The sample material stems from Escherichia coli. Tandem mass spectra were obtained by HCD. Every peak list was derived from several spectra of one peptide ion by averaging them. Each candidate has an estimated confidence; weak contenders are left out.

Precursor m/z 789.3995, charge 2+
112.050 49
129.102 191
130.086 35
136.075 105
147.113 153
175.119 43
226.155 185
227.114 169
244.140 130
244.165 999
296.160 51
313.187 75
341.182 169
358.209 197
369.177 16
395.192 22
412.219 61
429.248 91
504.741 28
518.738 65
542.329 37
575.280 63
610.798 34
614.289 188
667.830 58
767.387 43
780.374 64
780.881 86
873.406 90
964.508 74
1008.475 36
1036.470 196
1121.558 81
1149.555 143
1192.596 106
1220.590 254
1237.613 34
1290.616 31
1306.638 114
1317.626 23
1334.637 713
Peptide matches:
1) SRPTGDTTGYLANPK	0.99
Mods: none
Formula: C67H108N20O24
Bonds covered: 9 of 14
Organism: Escherichia coli
Identified fragments: y1-H2O 129.102, y1-NH3 130.086, imm. Y 136.075, y1 147.113, y2-H2O 226.155, b2-NH3 227.114, b2 244.140, y2 244.165, y3 358.209, y4-NH3 412.219, y4 429.248, b10^2 518.738, y5 542.329, b11^2 575.280, b12^2 610.798, b6 614.289, p-NH3^2 780.881, b9 873.406, y9 964.508, a10 1008.475, b10 1036.470, a11 1121.558, b11 1149.555, a12 1192.596, b12 1220.590, y12 1237.613, a13 1306.638, b13 1334.637